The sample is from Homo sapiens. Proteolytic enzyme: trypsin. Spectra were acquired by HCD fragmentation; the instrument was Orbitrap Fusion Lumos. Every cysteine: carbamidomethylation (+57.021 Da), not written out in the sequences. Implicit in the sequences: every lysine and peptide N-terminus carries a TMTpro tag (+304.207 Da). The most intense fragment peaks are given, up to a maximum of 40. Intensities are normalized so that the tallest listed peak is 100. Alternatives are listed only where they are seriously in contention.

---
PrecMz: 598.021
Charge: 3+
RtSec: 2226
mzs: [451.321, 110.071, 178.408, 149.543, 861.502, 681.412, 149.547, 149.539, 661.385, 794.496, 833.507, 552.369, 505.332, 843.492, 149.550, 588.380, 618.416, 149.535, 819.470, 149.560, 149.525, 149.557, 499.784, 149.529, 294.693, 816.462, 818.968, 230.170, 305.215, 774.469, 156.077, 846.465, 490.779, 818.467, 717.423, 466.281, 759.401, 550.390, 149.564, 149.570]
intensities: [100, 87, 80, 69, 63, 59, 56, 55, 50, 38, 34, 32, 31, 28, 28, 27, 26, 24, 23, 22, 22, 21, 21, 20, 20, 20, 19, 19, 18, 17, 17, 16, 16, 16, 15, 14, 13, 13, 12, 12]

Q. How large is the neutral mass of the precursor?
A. It comes to 1791.041 Da, via (m/z − 1.00728) × 3.

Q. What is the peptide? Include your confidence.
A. VAADLSHIETK
Probability correct: 99%

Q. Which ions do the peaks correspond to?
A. {"y1 +K": 451.321, "y2 +T": 552.369, "y3 +E": 681.412, "y4 +I": 794.496, "y5^2 +H": 466.281, "b4": 661.385, "b5 +L": 774.469, "b6 +S": 861.502, "b7^2 +H": 499.784, "b6-H2O": 843.492, "b7-H2O^2": 490.779, "a6": 833.507, "H immonium": 110.071, "intact tag": 305.215}

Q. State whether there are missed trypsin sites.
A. Zero missed sites.

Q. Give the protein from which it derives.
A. Malate dehydrogenase, mitochondrial (MDH2, P40926), residues 64 to 74.

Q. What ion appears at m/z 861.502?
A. The identity of the m/z 861.502 peak is b6: the first 6 residues (VAADLS), charge 1+.